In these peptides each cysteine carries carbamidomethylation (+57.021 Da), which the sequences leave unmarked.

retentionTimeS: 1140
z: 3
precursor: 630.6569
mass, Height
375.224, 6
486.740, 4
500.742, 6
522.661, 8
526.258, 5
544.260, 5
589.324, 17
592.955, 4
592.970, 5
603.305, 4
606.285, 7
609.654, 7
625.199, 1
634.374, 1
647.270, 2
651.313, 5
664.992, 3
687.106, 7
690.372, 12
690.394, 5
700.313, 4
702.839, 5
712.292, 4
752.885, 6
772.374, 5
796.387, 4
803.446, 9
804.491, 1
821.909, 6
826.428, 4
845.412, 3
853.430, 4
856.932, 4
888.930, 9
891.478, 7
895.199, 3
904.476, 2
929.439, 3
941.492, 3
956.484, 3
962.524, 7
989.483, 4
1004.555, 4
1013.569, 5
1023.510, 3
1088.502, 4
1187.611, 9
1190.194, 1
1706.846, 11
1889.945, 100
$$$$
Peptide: IANM[Oxidation]EKPEASITDVDLK 99%
Formula: C80H136N20O30S
Calculated mass: 1888.9452 Da
Precursor mass error: +1.9 ppm
Intensity explained: 56%
Bond coverage: 10 of 16
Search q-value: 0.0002
Residues whose order the peaks leave open: M4-K6, P7-E8, D13-V14, D15-K17
Fragment annotation: 375.224 -> y3; 500.742 -> b9++; 544.260 -> b10++; 589.324 -> y5; 651.313 -> b12++; 690.372 -> y6; 700.313 -> b13-NH3++; 796.387 -> y14++; 803.446 -> y7; 853.430 -> y15++; 888.930 -> y16++; 929.439 -> b8; 1023.510 -> b10-CH4SO; 1187.611 -> y11; 1889.945 -> prec

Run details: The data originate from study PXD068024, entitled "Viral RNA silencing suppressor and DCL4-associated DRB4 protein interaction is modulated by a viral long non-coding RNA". Species: Nicotiana benthamiana. Recorded for this sample: material: leaf; treatment: TurboID-EYFP-p14 (bait); extract: streptavidin enrichment of biotinylated proteins; dose: 200 µM biotin; time: 40 h post-infiltration plus 6 h biotin; method: timsTOF Pro 2, DDA. Enzyme used for proteolysis: trypsin.